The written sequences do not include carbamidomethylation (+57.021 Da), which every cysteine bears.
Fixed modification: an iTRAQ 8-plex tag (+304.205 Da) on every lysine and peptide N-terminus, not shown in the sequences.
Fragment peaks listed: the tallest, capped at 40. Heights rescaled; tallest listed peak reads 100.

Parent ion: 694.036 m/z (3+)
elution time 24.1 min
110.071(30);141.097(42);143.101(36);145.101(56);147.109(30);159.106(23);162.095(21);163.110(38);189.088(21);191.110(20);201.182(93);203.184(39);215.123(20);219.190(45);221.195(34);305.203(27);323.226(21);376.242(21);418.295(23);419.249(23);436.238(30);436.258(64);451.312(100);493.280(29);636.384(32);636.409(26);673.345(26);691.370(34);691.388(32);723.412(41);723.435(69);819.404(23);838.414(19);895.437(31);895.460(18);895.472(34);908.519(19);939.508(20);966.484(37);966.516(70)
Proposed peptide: MGPTFGAMM[Oxidation]ISGQK (0.60) or MGPTFGAM[Oxidation]MISGQK (0.35)
Ions assigned for the first candidate: 436.258 b1 | 451.312 y1 | 493.280 b2 | 636.409 y3 | 691.370 b4 | 723.435 y4 | 895.460 b6 | 966.516 b7

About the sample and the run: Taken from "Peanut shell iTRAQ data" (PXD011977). Source organism: Arachis hypogaea. The digesting enzyme was trypsin. The peptides were measured on TripleTOF 5600.